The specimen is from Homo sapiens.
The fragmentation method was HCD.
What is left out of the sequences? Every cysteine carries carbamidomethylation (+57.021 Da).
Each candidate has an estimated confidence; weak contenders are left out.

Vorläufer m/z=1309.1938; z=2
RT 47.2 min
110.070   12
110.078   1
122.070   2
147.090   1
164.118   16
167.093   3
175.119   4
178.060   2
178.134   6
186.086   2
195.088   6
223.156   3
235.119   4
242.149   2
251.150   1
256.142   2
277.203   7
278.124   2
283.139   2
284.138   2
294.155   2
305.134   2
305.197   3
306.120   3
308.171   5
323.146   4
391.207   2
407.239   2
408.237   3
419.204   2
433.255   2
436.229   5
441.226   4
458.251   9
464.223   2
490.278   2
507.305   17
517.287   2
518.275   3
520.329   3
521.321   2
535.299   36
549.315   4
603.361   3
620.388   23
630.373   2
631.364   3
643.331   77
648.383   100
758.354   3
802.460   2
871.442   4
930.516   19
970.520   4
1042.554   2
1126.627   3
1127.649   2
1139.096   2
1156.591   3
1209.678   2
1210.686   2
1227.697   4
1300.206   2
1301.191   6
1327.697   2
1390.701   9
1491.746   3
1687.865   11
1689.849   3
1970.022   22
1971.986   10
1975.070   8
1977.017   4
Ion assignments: {"175.119": "y1", "458.251": "y3", "643.331": "y5", "758.354": "y6", "871.442": "y7", "970.520": "y8", "1156.591": "y9", "1390.701": "y11", "1491.746": "y12", "1687.865": "y14", "1970.022": "y17", "1139.096": "y20(2+)", "535.299": "b5", "648.383": "b6", "802.460": "b8", "930.516": "b9", "1126.627": "b11", "1227.697": "b12", "1975.070": "b18", "441.226": "y3-17", "517.287": "b5-18", "518.275": "b5-17", "630.373": "b6-18", "631.364": "b6-17", "1209.678": "b12-18", "507.305": "a5", "620.388": "a6", "1300.206": "precursor-18(2+)", "167.093": "internal GH-28", "186.086": "internal QG", "195.088": "internal GH", "223.156": "internal HI-28", "235.119": "internal PH", "242.149": "internal LQ", "251.150": "internal HI", "256.142": "internal PW-28", "283.139": "internal PGQ", "284.138": "internal PW", "308.171": "internal GHI", "323.146": "internal QGH", "436.229": "internal LQGH", "110.070": "imm(H)", "1210.686": "b12-18+i"}
Proposed sequence: VLQGHIPGQPVTPHWVLDGQPWR
How sure: high, 99%
Mods: none
Chemical formula: C122H181N35O30
Bond coverage: 14 of 22
Observed mass: 2616.373 Da
Residues the ladder does not order: V1-Q3, G4-H5, P7-G8, P10-V11, P13-H14, G19-Q20, P21-W22